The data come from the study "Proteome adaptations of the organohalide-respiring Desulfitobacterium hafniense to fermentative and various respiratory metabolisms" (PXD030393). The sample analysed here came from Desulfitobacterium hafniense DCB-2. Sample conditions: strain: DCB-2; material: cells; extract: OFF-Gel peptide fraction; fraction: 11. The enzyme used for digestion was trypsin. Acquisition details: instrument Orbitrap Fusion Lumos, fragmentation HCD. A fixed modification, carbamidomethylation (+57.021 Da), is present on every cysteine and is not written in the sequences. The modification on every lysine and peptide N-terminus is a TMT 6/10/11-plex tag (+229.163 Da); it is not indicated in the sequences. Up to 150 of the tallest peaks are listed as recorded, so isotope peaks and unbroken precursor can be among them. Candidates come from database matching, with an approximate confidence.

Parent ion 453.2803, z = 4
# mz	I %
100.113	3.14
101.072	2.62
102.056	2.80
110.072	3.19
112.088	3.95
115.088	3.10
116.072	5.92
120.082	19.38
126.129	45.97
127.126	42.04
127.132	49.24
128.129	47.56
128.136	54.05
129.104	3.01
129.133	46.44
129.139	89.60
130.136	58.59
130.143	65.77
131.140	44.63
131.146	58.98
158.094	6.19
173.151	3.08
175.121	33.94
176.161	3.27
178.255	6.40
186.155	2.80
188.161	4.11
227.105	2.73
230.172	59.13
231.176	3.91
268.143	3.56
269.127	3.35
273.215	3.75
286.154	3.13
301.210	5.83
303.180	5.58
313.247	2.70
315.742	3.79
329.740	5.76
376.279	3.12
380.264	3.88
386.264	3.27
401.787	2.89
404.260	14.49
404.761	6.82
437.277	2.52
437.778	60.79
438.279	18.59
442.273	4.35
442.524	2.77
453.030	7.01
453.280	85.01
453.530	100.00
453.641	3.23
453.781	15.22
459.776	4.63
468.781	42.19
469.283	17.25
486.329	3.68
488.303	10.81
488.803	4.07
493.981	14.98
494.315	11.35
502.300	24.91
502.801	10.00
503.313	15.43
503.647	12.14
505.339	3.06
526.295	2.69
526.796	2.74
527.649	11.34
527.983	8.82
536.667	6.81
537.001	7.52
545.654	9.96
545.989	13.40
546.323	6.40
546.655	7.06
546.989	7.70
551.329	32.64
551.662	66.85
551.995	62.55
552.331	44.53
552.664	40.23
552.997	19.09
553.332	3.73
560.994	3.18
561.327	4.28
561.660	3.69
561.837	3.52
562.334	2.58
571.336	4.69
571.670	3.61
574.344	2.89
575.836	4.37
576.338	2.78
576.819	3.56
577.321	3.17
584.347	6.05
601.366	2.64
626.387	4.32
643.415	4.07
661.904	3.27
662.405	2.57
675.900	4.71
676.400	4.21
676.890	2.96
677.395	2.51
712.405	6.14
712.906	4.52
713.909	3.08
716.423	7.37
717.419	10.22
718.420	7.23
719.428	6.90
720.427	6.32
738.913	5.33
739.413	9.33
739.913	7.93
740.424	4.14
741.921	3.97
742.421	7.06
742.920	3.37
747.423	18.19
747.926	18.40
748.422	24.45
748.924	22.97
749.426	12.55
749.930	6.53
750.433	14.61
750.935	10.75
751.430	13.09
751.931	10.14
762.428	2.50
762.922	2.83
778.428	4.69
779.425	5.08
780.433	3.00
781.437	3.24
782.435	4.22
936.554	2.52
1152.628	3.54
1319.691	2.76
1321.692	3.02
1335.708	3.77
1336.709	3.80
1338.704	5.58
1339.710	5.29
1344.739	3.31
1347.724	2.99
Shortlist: {"AKTDEFKQR": "high, 99%"}
Formula: C72[13C]12H139N18[15N]3O22; Theoretical neutral mass: 1809.0717 Da; Bonds covered: 8 of 8; Source protein: Protein translocase subunit SecA (secA, Q24MT3); Protein positions: 42-50; Observed mass: 1809.092 Da
Fragment assignments:
  175.121 y1+
  303.180 y2+
  404.260 y4++
  936.554 y5+
  468.781 y5++
  526.295 y6++
  1152.628 y7+
  576.819 y7++
  301.210 b1+
  329.740 b2++
  380.264 b3++
  437.778 b4++
  502.300 b5++
  575.836 b6++
  503.313 b7+++
  158.094 y1-NH3+
  286.154 y2-NH3+
  643.415 y3-NH3+
  459.776 y5-H2O++
  273.215 a1+
  453.280 p++++
  574.344 internal-KTD
  101.072 Q immonium
  102.056 E immonium
  112.088 R-NH3 immonium
  120.082 F immonium
  230.172 intact tag
  126.129 tag reporter
  127.126 tag reporter
  127.132 tag reporter
  128.129 tag reporter
  128.136 tag reporter
  129.133 tag reporter
  129.139 tag reporter
  130.136 tag reporter
  130.143 tag reporter
  131.140 tag reporter
  131.146 tag reporter
  231.176 intact tag isotope
  404.761 y4++ isotope
  438.279 b4++ isotope
  453.530 p++++ isotope
  453.781 p++++ 2nd isotope
  469.283 y5++ isotope
  502.801 b5++ isotope
  503.647 b7+++ isotope
  526.796 y6++ isotope
  576.338 b6++ isotope
  577.321 y7++ isotope